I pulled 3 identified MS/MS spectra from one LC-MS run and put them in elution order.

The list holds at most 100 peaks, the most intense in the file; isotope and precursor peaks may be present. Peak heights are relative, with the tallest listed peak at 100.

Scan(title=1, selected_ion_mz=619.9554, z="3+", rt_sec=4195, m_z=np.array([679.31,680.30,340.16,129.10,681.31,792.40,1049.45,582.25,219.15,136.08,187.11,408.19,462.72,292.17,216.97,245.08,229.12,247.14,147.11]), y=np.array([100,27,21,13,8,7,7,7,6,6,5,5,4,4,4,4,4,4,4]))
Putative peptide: QSDEYKESVLPSSC[Carbamidomethyl]TK [0.90]
Annotated peaks:
129.10	y1-18
136.08	imm(Y)
147.11	y1
187.11	int. SV
245.08	int. DE
292.17	int. YK
340.16	y6^2
408.19	y3
582.25	y5
679.31	y6
792.40	y7
1049.45	b9-17

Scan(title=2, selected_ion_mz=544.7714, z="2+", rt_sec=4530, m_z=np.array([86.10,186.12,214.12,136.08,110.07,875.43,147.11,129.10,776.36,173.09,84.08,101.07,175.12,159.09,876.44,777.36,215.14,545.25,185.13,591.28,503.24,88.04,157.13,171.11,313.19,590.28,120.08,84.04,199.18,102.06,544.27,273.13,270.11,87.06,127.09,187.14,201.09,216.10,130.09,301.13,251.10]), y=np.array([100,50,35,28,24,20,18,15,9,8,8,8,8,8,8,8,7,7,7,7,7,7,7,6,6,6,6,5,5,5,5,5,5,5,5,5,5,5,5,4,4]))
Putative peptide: NVVWSPDGSK [0.99]
Annotated peaks:
84.08	imm(K-17)
87.06	a1
88.04	imm(D)
129.10	y1-18
130.09	y1-17
147.11	y1
159.09	imm(W)
186.12	a2
214.12	b2
270.11	int. PDG
313.19	b3
503.24	y5
590.28	y6
776.36	y7
777.36	y7 iso1
875.43	y8
876.44	y8 iso1

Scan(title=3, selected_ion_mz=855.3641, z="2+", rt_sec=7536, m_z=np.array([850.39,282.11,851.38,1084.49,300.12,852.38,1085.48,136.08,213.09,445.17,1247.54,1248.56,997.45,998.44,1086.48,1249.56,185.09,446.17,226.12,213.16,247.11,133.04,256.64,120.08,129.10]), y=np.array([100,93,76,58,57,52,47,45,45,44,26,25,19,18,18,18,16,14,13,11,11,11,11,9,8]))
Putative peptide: DPSYYSFPQC[Carbamidomethyl]NGFK [0.90]
Annotated peaks:
120.08	imm(F)
129.10	y1-18
133.04	imm(C(cam))
136.08	imm(Y)
185.09	a2
213.09	b2
226.12	int. PQ
282.11	b3-18
300.12	b3
445.17	b4-18
446.17	b4-18 iso1
850.39	y7
997.45	y8
1084.49	y9
1247.54	y10

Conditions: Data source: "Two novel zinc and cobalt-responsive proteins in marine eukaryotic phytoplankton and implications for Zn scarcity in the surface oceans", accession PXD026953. The study asks how marine diatoms respond at the proteome level to scarce zinc and cobalt, and identifies two Zn/Co responsive proteins (ZCRP-A and ZCRP-B). In this dataset, Thalassiosira pseudonana cultures grown with added zinc (no cobalt) or with a range of added cobalt (no zinc) were analysed by label-free global proteomics. The sample: organism: Thalassiosira pseudonana; strain: CCMP1335; material: whole cells; treatment: zinc added (no cobalt); time: log phase; medium: EDTA-buffered trace metal seawater medium. Digestion was done with trypsin. Instrument of acquisition: Q Exactive.